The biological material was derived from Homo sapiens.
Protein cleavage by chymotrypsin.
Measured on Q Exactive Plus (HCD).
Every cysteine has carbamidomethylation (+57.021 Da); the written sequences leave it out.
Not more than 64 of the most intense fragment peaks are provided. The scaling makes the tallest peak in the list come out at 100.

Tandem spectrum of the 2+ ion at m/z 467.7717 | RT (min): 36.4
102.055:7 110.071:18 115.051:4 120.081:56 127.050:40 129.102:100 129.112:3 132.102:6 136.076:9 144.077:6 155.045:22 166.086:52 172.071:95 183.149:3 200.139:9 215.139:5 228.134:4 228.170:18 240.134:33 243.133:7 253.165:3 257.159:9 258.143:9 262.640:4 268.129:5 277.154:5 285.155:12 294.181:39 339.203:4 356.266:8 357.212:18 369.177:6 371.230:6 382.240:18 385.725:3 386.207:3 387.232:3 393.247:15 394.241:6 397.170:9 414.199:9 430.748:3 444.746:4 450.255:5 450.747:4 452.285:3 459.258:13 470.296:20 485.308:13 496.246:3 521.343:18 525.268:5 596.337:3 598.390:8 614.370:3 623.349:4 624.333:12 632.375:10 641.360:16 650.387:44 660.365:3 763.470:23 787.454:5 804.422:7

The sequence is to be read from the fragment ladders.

The neutral mass is 933.529 Da for the 2+ precursor at m/z 467.7717.

y series read C-terminus first; origin at water plus a proton (19.018):
y1 166.086: +147.068 = F
y2 294.181: +128.095 = K
y3 393.247: +99.066 = V
y4 521.343: +128.096 = K
y5 650.387: +129.044 = E
y6 763.470: +113.083 = L/I
From the last y ion to the whole peptide (MH+): 171.07 = tentatively G + N, order unknown

With a proton (1.007) as the starting point, the b ladder from the N-terminus reads:
b2 172.071: +171.064 = tentatively G + N, order unknown
b3 285.155: +113.084 = L/I
b4 414.199: +129.044 = E
b6 641.360: +227.161 = tentatively K + V, order unknown
Subtract the last b ion from the whole peptide (MH+, less water): 275.17 = tentatively F + K, order unknown

That gives [171.064]LEKVKF; these steps do not settle the rest. L = Leu or Ile.

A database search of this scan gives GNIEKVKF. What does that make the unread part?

171.064 Da is GN, whose residues add up to 171.064.
The peptide's calculated mass is 933.528 Da.

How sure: 99%
Matched peaks: {"E immonium": 102.055, "F immonium": 120.081, "a2": 144.077, "b2-NH3": 155.045, "y1": 166.086, "b2": 172.071, "internal NI-CO": 200.139, "internal IE-CO": 215.139, "internal NI": 228.134, "internal KV": 228.170, "internal EK-H2O": 240.134, "internal IE": 243.133, "a3": 257.159, "internal EK": 258.143, "b3-NH3": 268.129, "y2-NH3": 277.154, "b3": 285.155, "y2": 294.181, "internal EKV-H2O": 339.203, "internal KVK": 356.266, "internal EKV": 357.212, "internal IEK": 371.230, "y6++": 382.240, "y3": 393.247, "b4-NH3": 397.170, "b4": 414.199, "y7-NH3++": 430.748, "prec-NH3++": 459.258, "internal IEKV": 470.296, "internal EKVK": 485.308, "y4": 521.343, "b5-NH3": 525.268, "b6-H2O": 623.349, "b6-NH3": 624.333, "y5-H2O": 632.375, "b6": 641.360, "y5": 650.387, "y6": 763.470}